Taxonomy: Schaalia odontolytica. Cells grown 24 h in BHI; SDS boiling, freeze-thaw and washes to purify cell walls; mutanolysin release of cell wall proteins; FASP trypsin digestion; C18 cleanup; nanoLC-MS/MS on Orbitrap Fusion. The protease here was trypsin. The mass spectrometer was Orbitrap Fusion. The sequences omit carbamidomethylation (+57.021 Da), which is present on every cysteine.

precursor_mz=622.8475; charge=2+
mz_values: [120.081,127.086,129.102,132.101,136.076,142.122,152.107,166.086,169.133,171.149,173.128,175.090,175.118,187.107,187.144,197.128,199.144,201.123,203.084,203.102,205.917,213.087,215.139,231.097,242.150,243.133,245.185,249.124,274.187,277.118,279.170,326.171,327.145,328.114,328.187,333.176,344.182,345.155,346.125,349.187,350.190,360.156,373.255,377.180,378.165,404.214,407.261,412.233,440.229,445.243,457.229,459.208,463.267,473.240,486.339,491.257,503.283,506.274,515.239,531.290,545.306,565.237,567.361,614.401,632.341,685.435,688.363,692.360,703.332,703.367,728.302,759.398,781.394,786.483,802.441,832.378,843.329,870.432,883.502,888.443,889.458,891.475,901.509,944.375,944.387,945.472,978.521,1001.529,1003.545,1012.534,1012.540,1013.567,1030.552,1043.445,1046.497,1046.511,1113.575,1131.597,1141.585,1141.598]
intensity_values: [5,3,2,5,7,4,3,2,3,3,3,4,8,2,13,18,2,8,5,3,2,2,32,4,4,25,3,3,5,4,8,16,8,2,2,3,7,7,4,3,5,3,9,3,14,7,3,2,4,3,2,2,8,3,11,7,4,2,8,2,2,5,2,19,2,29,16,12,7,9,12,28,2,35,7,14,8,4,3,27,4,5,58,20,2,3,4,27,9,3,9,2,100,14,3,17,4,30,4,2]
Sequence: LTEDTAQIVVR
Probability correct: 99%
Molecular formula: C53H93N15O19 | Theoretical neutral mass: 1243.6772 Da | Error: +2.6 ppm | Bonds covered: 10 of 10 | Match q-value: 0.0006 | Termini: one end was not made by the enzyme
Assigned peaks:
171.15	internal-VV-CO
175.12	y1
187.14	a2
197.13	b2-H2O
199.14	internal-VV
203.10	internal-TE-CO
213.09	internal-TE-H2O
215.14	b2
231.10	internal-TE
242.15	internal-QI
274.19	y2
326.17	b3-H2O
328.11	internal-TED-H2O
344.18	b3
346.13	internal-TED
373.26	y3
459.21	b4
486.34	y4
614.40	y5
685.44	y6
786.48	y7
883.50	y8-H2O
901.51	y8
1012.54	y9-H2O
1030.55	y9
1131.60	y10